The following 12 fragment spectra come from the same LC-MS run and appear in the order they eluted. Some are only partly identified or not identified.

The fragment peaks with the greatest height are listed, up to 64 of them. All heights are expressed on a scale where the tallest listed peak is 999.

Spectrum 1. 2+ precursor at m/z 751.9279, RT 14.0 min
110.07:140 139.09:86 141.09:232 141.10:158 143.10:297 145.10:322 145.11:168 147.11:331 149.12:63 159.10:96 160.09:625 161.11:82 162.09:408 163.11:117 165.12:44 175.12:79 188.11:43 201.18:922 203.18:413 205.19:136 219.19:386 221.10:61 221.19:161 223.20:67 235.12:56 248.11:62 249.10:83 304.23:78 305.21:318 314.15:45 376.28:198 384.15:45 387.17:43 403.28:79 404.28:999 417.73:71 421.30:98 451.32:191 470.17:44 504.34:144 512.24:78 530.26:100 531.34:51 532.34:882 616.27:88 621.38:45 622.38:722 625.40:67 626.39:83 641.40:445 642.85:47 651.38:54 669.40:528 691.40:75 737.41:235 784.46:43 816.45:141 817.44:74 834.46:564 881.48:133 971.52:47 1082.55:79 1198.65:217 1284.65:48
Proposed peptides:
  (+304.21)-VQHPN(+0.98)GNK(+304.21) (0.99)
Peaks accounted for: [(451.32, "y1 +K(+304.21)"), (622.38, "y3 +GN"), (737.41, "y4 +N(+0.98)"), (834.46, "y5 +P"), (417.73, "y5(2+)"), (971.52, "y6 +H"), (404.28, "b1 +(+304.21)-V"), (532.34, "b2 +Q"), (669.40, "b3 +H"), (881.48, "b5 +PN(+0.98)"), (817.44, "y5-NH3"), (1082.55, "y7-NH3"), (651.38, "b3-H2O"), (376.28, "a1"), (504.34, "a2"), (641.40, "a3"), (235.12, "internal HP"), (110.07, "imm(H)"), (305.21, "tag ion")]

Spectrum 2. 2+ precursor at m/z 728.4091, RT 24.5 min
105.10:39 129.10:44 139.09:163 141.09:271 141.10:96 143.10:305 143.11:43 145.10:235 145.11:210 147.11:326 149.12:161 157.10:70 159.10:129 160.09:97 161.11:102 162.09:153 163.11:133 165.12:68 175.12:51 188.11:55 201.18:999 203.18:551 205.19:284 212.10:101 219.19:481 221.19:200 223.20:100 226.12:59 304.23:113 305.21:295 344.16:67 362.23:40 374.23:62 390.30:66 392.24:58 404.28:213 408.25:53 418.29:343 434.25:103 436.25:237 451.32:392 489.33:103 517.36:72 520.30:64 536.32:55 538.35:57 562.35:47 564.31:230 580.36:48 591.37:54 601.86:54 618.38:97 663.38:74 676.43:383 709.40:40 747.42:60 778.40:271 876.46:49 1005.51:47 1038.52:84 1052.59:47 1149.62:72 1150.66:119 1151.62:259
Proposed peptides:
  (+304.21)-LAEEEEK(+304.21) (0.80)
  something unlisted (0.20)
Peaks accounted for: [(451.32, "y1 +K(+304.21)"), (580.36, "y2 +E"), (709.40, "y3 +E"), (1038.52, "y6 +AEE"), (418.29, "b1 +(+304.21)-L"), (489.33, "b2 +A"), (618.38, "b3 +E"), (747.42, "b4 +E"), (876.46, "b5 +E"), (562.35, "y2-H2O"), (390.30, "a1"), (305.21, "tag ion")]

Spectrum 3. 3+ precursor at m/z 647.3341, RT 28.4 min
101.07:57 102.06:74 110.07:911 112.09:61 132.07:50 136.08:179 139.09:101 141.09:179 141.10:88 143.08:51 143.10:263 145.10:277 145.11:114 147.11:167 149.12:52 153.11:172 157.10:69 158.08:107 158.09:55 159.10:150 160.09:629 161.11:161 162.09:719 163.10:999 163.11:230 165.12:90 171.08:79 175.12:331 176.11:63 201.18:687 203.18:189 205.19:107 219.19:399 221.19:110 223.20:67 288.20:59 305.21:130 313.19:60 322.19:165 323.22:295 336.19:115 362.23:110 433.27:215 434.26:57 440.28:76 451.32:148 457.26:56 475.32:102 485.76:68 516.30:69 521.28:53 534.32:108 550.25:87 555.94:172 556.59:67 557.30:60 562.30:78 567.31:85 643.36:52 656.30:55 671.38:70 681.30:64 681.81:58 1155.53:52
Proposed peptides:
  (+304.21)-QTHLEGALEQEHSR picked at isotope +1 (0.85)
  something unlisted (0.15)
Peaks accounted for: [(175.12, "y1 +R"), (656.30, "y5"), (1155.53, "y10"), (433.27, "b1 +(+304.21)-Q"), (534.32, "b2 +T"), (671.38, "b3 +H"), (336.19, "b3(2+)"), (457.26, "b5(2+) +LE"), (485.76, "b6(2+) +G"), (521.28, "b7(2+) +A"), (158.09, "y1-NH3"), (516.30, "b2-H2O"), (101.07, "imm(Q)"), (102.06, "imm(E)"), (110.07, "imm(H)"), (112.09, "imm(R-NH3)"), (305.21, "tag ion")]

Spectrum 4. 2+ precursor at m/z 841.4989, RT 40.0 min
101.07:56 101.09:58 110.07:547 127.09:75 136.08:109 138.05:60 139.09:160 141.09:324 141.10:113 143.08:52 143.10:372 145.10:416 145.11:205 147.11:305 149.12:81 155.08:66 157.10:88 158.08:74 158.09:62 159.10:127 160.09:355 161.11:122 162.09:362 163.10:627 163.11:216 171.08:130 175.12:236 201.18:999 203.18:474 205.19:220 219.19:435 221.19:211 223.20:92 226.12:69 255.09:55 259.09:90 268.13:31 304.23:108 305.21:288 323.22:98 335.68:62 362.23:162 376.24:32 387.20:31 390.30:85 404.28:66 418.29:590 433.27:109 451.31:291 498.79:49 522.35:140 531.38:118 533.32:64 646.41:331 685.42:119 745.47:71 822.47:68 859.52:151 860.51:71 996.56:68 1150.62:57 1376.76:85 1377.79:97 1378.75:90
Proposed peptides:
  (+304.21)-LIDVNHYAK(+304.21) picked at isotope +1 (0.99)
Peaks accounted for: [(451.31, "y1 +K(+304.21)"), (522.35, "y2 +A"), (685.42, "y3 +Y"), (822.47, "y4 +H"), (1150.62, "y7 +DVN"), (418.29, "b1 +(+304.21)-L"), (531.38, "b2 +I"), (646.41, "b3 +D"), (745.47, "b4 +V"), (859.52, "b5 +N"), (996.56, "b6 +H"), (498.79, "b6(2+)"), (390.30, "a1"), (110.07, "imm(H)"), (136.08, "imm(Y)"), (305.21, "tag ion")]

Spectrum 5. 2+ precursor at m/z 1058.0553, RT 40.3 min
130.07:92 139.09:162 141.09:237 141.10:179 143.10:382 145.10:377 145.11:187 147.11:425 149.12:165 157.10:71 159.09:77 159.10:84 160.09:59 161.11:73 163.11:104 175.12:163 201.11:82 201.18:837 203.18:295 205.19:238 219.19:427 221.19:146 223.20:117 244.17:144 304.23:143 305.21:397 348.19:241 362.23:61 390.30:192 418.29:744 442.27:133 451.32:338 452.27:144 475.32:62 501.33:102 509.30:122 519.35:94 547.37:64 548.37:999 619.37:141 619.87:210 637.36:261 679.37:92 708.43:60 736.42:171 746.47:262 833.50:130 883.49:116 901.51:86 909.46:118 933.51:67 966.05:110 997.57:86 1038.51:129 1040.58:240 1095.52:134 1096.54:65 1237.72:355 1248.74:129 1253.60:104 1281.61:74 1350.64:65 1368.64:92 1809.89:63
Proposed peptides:
  (+304.21)-ITC(+57.02)TEEGWSPTPK(+304.21) picked at isotope +1 (0.99)
Peaks accounted for: [(451.32, "y1 +K(+304.21)"), (548.37, "y2 +P"), (746.47, "y4 +PT"), (833.50, "y5 +S"), (418.29, "b1 +(+304.21)-I"), (519.35, "b2 +T"), (679.37, "b3 +C(+57.02)"), (909.46, "b5 +TE"), (1038.51, "b6 +E"), (1095.52, "b7 +G"), (1281.61, "b8 +W"), (1368.64, "b9 +S"), (501.33, "b2-H2O"), (1350.64, "b9-H2O"), (390.30, "a1"), (159.09, "imm(W)"), (305.21, "tag ion")]

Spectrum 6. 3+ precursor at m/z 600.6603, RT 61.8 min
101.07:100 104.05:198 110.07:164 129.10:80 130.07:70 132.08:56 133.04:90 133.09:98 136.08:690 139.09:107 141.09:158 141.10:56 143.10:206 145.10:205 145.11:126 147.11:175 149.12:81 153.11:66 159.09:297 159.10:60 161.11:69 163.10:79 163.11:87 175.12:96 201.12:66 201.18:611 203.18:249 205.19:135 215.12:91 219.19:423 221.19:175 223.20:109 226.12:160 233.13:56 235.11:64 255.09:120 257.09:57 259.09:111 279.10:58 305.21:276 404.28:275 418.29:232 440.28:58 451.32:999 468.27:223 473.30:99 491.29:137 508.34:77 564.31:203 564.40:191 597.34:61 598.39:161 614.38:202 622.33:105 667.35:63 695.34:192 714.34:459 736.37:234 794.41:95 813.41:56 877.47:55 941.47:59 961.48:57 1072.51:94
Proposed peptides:
  (+304.21)-VC(+57.02)MVYDLYK(+304.21) picked at isotope +1 (0.99)
Peaks accounted for: [(451.32, "y1 +K(+304.21)"), (614.38, "y2 +Y"), (404.28, "b1 +(+304.21)-V"), (564.31, "b2 +C(+57.02)"), (695.34, "b3 +M"), (794.41, "b4 +V"), (1072.51, "b6 +YD"), (597.34, "y2-NH3"), (667.35, "a3"), (104.05, "imm(M)"), (133.04, "imm(C(cam))"), (136.08, "imm(Y)"), (305.21, "tag ion")]

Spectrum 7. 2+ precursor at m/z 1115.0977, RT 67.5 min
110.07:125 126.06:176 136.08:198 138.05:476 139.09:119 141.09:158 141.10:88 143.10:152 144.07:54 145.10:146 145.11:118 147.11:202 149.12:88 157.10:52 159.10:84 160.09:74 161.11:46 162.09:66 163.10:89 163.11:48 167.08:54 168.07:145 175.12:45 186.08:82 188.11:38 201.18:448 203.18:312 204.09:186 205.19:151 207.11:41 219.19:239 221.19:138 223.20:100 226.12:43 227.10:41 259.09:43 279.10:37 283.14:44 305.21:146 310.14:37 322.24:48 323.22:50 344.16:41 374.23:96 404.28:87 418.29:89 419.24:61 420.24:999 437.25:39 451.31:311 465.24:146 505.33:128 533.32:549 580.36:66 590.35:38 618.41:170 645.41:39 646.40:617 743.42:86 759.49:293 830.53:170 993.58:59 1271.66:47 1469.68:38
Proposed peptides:
  (+304.21)-DLLIAYYDVDYEK(+304.21) picked at isotope +1 (0.99)
Peaks accounted for: [(451.31, "y1 +K(+304.21)"), (580.36, "y2 +E"), (743.42, "y3 +Y"), (1469.68, "y9"), (420.24, "b1 +(+304.21)-D"), (533.32, "b2 +L"), (646.40, "b3 +L"), (759.49, "b4 +I"), (830.53, "b5 +A"), (993.58, "b6 +Y"), (1271.66, "b8 +YD"), (505.33, "a2"), (618.41, "a3"), (279.10, "internal YD"), (136.08, "imm(Y)"), (305.21, "tag ion")]

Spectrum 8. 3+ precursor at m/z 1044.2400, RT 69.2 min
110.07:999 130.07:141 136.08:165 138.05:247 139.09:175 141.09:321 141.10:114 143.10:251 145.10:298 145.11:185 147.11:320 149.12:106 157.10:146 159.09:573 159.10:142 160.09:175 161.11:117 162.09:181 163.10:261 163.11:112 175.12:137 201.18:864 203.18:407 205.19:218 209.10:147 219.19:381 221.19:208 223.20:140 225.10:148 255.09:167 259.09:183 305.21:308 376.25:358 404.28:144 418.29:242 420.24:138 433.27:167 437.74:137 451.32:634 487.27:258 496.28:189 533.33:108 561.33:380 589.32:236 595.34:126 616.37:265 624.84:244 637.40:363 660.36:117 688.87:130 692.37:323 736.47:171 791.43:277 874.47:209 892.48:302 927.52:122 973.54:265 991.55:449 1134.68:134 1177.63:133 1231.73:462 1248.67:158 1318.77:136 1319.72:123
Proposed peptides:
  (+304.21)-AGQMVTVWAAGAGVAHSPPSTLVWK(+304.21) picked at isotope +1 (0.99)
Peaks accounted for: [(451.32, "y1 +K(+304.21)"), (637.40, "y2 +W"), (736.47, "y3 +V"), (1134.68, "y7"), (1231.73, "y8 +P"), (616.37, "y8(2+)"), (1318.77, "y9 +S"), (376.25, "b1 +(+304.21)-A"), (433.27, "b2 +G"), (561.33, "b3 +Q"), (692.37, "b4 +M"), (791.43, "b5 +V"), (892.48, "b6 +T"), (991.55, "b7 +V"), (1177.63, "b8 +W"), (1248.67, "b9 +A"), (1319.72, "b10 +A"), (874.47, "b6-H2O"), (973.54, "b7-H2O"), (533.33, "a3"), (157.10, "internal GV"), (209.10, "internal AH"), (225.10, "internal HS"), (496.28, "internal PPSTL"), (595.34, "internal PPSTLV"), (110.07, "imm(H)"), (159.09, "imm(W)"), (305.21, "tag ion")]

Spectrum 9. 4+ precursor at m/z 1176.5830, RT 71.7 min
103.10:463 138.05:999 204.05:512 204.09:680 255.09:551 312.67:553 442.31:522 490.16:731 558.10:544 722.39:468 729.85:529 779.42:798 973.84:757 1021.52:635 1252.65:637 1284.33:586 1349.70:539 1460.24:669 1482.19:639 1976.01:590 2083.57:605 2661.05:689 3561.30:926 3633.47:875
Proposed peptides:
  (+304.21)-AMTWP(+15.99)GENTNLLLEC(+57.02)FDNLQVC(+57.02)LEHTQAAAVC(+57.02)RSK(+304.21) picked at isotope +2 (0.35)
  (+304.21)-AM(+15.99)TWPGENTNLLLEC(+57.02)FDNLQVC(+57.02)LEHTQAAAVC(+57.02)RSK(+304.21) picked at isotope +2 (0.15)
  (+304.21)-DYSARWNEIFGNNLGALAMFC(+57.02)VLYPENIEARDM(+15.99)AK(+304.21) (0.05)
  something unlisted (0.45)
Peaks accounted for under the best match: [(1252.65, "y19(2+)")]

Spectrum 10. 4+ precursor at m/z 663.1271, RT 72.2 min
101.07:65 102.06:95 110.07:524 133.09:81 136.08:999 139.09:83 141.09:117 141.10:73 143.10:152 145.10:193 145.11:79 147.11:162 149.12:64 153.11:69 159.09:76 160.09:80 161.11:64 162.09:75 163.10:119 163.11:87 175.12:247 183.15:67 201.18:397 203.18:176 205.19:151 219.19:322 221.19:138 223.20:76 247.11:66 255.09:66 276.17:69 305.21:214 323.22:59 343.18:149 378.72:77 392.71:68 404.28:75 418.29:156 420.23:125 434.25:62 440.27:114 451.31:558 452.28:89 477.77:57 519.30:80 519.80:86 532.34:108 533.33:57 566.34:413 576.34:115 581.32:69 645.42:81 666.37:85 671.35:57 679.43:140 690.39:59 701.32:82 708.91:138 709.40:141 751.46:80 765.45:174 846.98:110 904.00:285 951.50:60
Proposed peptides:
  (+304.21)-FEQLELRPVLYNYLDK(+304.21) picked at isotope +1 (0.99)
Peaks accounted for: [(451.31, "y1 +K(+304.21)"), (566.34, "y2 +D"), (679.43, "y3 +L"), (666.37, "y8(2+)"), (452.28, "b1 +(+304.21)-F"), (581.32, "b2 +E"), (709.40, "b3 +Q"), (951.50, "b5 +LE"), (708.91, "b9(2+)"), (765.45, "b10(2+) +L"), (846.98, "b11(2+) +Y"), (904.00, "b12(2+) +N"), (101.07, "imm(Q)"), (102.06, "imm(E)"), (136.08, "imm(Y)"), (305.21, "tag ion")]

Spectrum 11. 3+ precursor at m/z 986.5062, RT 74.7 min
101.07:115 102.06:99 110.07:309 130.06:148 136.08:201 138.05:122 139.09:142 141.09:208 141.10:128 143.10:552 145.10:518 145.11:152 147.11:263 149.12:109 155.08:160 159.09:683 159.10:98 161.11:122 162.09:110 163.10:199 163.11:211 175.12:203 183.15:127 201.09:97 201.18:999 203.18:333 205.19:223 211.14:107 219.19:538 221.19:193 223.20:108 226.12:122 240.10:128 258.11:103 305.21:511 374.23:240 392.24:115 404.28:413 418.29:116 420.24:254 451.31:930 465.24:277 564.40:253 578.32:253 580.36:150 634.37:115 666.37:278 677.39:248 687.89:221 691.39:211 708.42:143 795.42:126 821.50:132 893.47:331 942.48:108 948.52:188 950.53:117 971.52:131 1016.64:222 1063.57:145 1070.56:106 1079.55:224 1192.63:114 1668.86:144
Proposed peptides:
  (+304.21)-C(+57.02)IVSEWIAEQGNWQEIQEK(+304.21) picked at isotope +2 (0.70)
  (+304.21)-C(+57.02)IVSEWIAEQGN(+0.98)WQEIQEK(+304.21) picked at isotope +1 (0.20)
  (+304.21)-C(+57.02)IVSEWIAEQ(+0.98)GNWQEIQEK(+304.21) picked at isotope +1 (0.05)
Either deamidation, or the instrument picked a heavier isotope.
Peaks accounted for under the best match: [(451.31, "y1 +K(+304.21)"), (580.36, "y2 +E"), (708.42, "y3 +Q"), (821.50, "y4 +I"), (950.53, "y5 +E"), (465.24, "b1 +(+304.21)-C(+57.02)"), (578.32, "b2 +I"), (677.39, "b3 +V"), (893.47, "b5 +SE"), (1079.55, "b6 +W"), (1192.63, "b7 +I"), (691.39, "y3-NH3"), (101.07, "imm(Q)"), (102.06, "imm(E)"), (159.09, "imm(W)")]

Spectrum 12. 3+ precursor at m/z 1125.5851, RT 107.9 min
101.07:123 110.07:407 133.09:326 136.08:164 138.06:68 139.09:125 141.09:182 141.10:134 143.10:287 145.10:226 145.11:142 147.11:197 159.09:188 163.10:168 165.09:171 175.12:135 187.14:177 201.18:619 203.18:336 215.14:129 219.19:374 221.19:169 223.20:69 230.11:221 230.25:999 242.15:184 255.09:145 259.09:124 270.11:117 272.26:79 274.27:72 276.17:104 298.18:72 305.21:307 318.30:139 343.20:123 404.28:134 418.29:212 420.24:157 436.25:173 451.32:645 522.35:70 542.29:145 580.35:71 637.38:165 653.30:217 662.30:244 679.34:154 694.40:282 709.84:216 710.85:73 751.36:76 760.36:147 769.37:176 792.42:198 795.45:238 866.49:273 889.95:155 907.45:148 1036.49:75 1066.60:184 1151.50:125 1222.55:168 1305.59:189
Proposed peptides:
  (+304.21)-MQDLDEDATLTQLATAWVSLATGGEK(+304.21) picked at isotope +2 (0.98)
Peaks accounted for: [(451.32, "y1 +K(+304.21)"), (580.35, "y2 +E"), (637.38, "y3 +G"), (694.40, "y4 +G"), (795.45, "y5 +T"), (866.49, "y6 +A"), (1066.60, "y8 +SL"), (436.25, "b1 +(+304.21)-M"), (679.34, "b3 +QD"), (792.42, "b4 +L"), (907.45, "b5 +D"), (1036.49, "b6 +E"), (1151.50, "b7 +D"), (1222.55, "b8 +A"), (1305.59, "b9-H2O"), (230.11, "internal ATG"), (343.20, "internal LTQ"), (101.07, "imm(Q)"), (159.09, "imm(W)")]

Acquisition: Sample source (organism): Homo sapiens. Experimental condition: material: uterosacral ligament connective tissue. Digestion enzyme: trypsin. MS/MS acquired on Q Exactive.